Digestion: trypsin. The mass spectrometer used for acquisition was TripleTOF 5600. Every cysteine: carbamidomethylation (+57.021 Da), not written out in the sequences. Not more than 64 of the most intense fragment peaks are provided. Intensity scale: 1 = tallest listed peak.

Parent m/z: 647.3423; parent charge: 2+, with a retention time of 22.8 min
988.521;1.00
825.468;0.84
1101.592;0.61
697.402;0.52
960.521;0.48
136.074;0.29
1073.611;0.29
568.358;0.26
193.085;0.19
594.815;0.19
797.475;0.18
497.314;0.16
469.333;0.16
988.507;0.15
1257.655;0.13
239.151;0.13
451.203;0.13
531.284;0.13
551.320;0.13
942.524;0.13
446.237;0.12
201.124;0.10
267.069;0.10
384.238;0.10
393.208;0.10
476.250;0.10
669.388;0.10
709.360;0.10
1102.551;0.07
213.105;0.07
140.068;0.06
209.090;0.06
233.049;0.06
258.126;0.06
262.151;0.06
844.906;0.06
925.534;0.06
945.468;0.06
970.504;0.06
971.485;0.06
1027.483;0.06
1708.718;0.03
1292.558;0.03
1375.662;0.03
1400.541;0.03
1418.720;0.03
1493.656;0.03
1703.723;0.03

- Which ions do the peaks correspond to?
  b8 = 988.521; b7 = 825.468; b9 = 1101.592; b6 = 697.402; immonium Y = 136.074; a9 = 1073.611; b5 = 568.358; y2 = 193.085; b10(2+) = 594.815; b4 = 497.314; b2-NH3 = 239.151; b5-NH3 = 551.320; int LS = 201.124; b3 = 384.238; b8-H2O = 970.504; b8-NH3 = 971.485

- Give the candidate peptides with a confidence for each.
    RVQLAEQYLSS (0.99)